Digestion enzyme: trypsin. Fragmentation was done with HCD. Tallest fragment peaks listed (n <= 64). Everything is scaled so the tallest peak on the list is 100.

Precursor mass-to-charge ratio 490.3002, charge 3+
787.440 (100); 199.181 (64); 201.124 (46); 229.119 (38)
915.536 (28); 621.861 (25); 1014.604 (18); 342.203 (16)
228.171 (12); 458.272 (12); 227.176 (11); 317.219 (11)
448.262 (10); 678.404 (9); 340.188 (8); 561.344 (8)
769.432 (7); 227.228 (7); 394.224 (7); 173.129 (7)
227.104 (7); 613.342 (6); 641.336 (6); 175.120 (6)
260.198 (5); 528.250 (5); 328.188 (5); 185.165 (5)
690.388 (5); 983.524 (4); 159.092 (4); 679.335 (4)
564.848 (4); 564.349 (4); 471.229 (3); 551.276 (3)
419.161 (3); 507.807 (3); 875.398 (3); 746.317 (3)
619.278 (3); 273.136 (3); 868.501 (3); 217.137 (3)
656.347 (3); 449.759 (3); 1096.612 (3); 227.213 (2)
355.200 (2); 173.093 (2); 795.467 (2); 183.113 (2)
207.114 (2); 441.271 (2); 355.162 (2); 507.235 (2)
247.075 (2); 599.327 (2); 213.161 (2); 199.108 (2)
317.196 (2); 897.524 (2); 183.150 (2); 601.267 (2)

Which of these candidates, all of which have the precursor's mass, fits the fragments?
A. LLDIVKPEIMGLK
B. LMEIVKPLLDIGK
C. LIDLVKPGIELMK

A, which is LLDIVKPEIMGLK.

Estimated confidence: 99%
Assignments:
  787.440 y7
  199.181 a2
  201.124 internal LD-CO
  229.119 internal LD
  915.536 y8
  621.861 y11++
  1014.604 y9
  342.203 b3
  228.171 internal VK
  458.272 y8++
  227.176 b2
  317.219 y3
  448.262 y4
  678.404 y12++
  340.188 internal PEI
  561.344 y5
  769.432 y7-H2O
  394.224 y7++
  227.104 internal PE
  641.336 internal PEIMGL
  260.198 y2
  528.250 internal PEIMG
  328.188 internal DIV
  185.165 internal IV-CO
  690.388 y6
  564.848 y10++ 13C
  564.349 y10++
  471.229 internal PEIM
  507.807 y9++
  449.759 y8-NH3++
  355.200 internal KPE
  441.271 internal LDIV
  213.161 internal IV
  199.108 internal PE-CO
  897.524 y8-H2O